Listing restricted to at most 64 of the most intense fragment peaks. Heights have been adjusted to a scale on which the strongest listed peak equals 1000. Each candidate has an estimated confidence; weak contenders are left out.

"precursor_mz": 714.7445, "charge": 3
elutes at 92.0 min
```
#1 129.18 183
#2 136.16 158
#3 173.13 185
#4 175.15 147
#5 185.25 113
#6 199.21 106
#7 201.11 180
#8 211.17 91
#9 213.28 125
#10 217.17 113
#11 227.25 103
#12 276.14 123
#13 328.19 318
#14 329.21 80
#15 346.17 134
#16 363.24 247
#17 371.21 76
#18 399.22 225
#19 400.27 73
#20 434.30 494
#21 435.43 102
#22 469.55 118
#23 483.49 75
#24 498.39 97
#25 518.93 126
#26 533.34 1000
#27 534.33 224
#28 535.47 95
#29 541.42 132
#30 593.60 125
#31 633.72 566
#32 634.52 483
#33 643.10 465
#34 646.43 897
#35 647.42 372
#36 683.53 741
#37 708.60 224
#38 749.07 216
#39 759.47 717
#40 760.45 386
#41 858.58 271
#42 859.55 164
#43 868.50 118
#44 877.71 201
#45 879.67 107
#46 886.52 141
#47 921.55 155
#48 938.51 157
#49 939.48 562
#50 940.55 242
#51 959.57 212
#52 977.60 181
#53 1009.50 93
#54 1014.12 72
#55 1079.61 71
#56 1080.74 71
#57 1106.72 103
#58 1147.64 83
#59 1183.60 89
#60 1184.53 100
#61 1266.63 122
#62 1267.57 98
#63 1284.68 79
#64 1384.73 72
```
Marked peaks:
175.15,y1 +R
276.14,y2 +T
363.24,y3 +S
434.30,y4 +A
533.34,y5 +V
646.43,y6 +L
759.47,y7 +I
858.58,y8 +V
959.57,y9 +T
1106.72,y10 +F
399.22,b4
939.48,b9
518.93,b10(2+) +P
1183.60,b11 +F
1284.68,b12 +T
643.10,b12(2+)
749.07,b14(2+) +VI
346.17,y3-NH3
593.60,y11-H2O(2+)
977.60,y18-H2O(2+)
921.55,b9-H2O
683.53,b13-H2O(2+)
371.21,a4
400.27,b4 isotope
435.43,y4 isotope
534.33,y5 isotope
647.42,y6 isotope
760.45,y7 isotope
859.55,y8 isotope
940.55,b9 isotope
ID: IGVEPKDSLPFTVILVASTR (prob. 0.98)
Elemental formula: C98H164N24O29
Calculated monoisotopic mass: 2141.2096 Da
Share of listed intensity explained: 64%
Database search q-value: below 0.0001
Neutral mass: 2141.212 Da
Order not shown by the fragments: I1-E4, P5-L9

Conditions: Species: Mus musculus. The sample: strain: Swiss; material: brain synaptic membrane fraction; time: postnatal day 15. The protease here was trypsin. Instrument: Orbitrap Fusion, HCD. Expect fragment mass errors of up to 0.5 m/z.